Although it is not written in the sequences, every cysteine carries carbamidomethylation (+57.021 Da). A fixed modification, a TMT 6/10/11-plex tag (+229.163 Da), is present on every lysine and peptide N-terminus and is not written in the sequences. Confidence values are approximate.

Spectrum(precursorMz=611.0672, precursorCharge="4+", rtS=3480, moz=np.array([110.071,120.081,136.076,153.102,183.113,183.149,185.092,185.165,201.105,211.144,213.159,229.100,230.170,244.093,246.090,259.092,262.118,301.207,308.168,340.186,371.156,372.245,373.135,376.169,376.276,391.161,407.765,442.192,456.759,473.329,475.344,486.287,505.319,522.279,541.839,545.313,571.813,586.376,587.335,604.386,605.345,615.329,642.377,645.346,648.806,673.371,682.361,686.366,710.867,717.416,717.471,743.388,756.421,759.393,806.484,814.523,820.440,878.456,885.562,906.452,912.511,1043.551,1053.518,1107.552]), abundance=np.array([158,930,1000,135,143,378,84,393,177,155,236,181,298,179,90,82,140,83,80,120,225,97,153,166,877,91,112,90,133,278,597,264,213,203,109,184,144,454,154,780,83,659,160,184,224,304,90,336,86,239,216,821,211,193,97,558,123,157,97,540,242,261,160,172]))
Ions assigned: 136.076 (Imm-Y), 120.081 (Imm-F), 376.276 (y1), 743.388 (b6), 604.386 (y3), 615.329 (b4), 475.344 (y2), 814.523 (y5), 906.452 (b7), 586.376 (y3-H2O), 183.149 (int(PI-CO)), 686.366 (b5), 230.170 (cleaved tag), 486.287 (b3), 717.471 (y4), 759.393 (y11-H2O++), 244.093 (int(NE)), 1053.518 (b8), 878.456 (a7), 211.144 (int(PI)), 587.335 (a4), 373.135 (int(NEE)), 262.118 (int(FN)), 340.186 (int(PIE)), 407.765 (y5++), 372.245 (b2), 885.562 (y6), 391.161 (int(FNE)), 301.207 (b1), 259.092 (int(EE))
ID: AANEAGYFNEEMAPIEVK [99%]
Modified residues: only the fixed ones; Matched intensity: 64%; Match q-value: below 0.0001; Species: Mus musculus; Measured neutral mass: 2440.240 Da; Order not fixed by the main ion series: N9-M12

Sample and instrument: Sample: Mus musculus. Tissue-resolved proteome and N-glycoproteome atlas of adult male and female C57BL/6N mice across many tissues. Each tissue was analysed as a TMT 11-plex set of five males and five females plus a pooled reference. Sample conditions: strain: C57BL/6N; sex: male and female mixed in TMT set. The proteins underwent trypsin digestion. Instrument: Orbitrap Exploris 240, HCD.